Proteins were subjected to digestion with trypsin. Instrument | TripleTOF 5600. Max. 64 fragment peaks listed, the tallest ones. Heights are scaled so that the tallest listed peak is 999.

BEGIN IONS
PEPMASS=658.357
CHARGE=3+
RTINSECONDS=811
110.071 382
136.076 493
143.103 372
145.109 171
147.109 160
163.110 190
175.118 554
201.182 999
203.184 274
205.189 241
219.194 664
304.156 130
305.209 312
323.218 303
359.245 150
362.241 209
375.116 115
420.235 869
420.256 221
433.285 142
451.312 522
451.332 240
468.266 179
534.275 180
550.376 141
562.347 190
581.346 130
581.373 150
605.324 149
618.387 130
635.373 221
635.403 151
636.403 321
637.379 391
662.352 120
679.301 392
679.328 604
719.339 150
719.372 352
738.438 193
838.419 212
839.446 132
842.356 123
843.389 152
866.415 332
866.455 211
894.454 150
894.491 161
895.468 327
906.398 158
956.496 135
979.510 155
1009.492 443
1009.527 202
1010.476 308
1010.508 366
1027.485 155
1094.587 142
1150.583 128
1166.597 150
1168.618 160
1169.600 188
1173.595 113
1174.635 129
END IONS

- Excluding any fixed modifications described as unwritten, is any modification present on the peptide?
  Yes: an iTRAQ 8-plex tag on the N-terminus and an iTRAQ 8-plex tag on K13.

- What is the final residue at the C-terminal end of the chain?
  K, that is, lysine.

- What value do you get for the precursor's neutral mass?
  1972.049 Da; that is (m/z − 1.00728) times 3.

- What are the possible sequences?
  * [iTRAQ8plex]-DNAGGFLQQTGEK[iTRAQ8plex], probability 99%

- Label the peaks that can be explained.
  451.312 = y1, 637.379 = y3, 738.438 = y4, 420.235 = b1, 534.275 = b2, 605.324 = b3, 662.352 = b4, 719.372 = b5, 866.415 = b6, 979.510 = b7, 562.347 = y2-H2O, 305.209 = cleaved tag

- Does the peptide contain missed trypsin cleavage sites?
  None.

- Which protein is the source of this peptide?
  Late embryogenesis abundant protein group 3 protein (Ahy_B09g094738, A0A444XC25), residues 110 to 122 (not unique: other genes encoding it, 2).